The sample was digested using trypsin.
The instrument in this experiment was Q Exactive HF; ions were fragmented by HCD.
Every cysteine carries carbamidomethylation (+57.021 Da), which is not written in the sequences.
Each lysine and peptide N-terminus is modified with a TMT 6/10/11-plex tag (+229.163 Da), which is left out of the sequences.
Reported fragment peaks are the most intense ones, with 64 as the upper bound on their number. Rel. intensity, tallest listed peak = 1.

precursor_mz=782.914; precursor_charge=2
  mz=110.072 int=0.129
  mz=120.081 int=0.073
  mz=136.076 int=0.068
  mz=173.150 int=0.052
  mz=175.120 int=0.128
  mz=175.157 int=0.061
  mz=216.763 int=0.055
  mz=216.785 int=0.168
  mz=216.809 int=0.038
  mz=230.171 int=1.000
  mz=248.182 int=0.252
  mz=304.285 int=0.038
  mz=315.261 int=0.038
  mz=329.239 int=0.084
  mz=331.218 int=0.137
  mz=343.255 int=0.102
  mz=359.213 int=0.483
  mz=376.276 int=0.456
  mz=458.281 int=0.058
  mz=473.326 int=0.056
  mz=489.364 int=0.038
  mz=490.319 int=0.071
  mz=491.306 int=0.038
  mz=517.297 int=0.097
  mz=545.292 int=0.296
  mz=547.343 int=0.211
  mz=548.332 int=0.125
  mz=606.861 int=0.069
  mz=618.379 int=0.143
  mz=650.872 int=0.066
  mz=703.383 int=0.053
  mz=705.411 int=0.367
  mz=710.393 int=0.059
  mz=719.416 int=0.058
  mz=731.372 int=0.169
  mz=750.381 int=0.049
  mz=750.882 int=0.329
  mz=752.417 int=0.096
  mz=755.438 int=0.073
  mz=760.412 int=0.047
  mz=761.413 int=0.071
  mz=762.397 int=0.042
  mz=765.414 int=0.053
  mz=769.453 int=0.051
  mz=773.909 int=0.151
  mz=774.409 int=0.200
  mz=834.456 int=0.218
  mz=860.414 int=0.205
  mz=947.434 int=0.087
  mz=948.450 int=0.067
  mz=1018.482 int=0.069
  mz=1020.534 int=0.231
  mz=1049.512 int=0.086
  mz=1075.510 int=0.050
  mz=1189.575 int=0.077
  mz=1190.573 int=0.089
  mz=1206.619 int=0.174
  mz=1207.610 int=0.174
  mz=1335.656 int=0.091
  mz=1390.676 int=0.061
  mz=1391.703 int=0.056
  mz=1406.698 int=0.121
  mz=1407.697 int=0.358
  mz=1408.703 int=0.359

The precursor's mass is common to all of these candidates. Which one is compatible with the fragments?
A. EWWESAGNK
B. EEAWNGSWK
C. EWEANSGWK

Answer: A
Series b and y, matched ions: 14 for A, 3 for B and 5 for C.

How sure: 0.99
Peaks accounted for: 376.276 -> y1 +K, 490.319 -> y2 +N, 547.343 -> y3 +G, 618.379 -> y4 +A, 705.411 -> y5 +S, 834.456 -> y6 +E, 1020.534 -> y7 +W, 1206.619 -> y8 +W, 359.213 -> b1 +E, 545.292 -> b2 +W, 731.372 -> b3 +W, 860.414 -> b4 +E, 1018.482 -> b6 +SA, 1075.510 -> b7 +G, 1189.575 -> y8-NH3, 331.218 -> a1, 517.297 -> a2, 703.383 -> a3, 773.909 -> precursor-H2O++, 774.409 -> precursor-NH3++, 230.171 -> tag ion, 1190.573 -> y8-NH3 isotope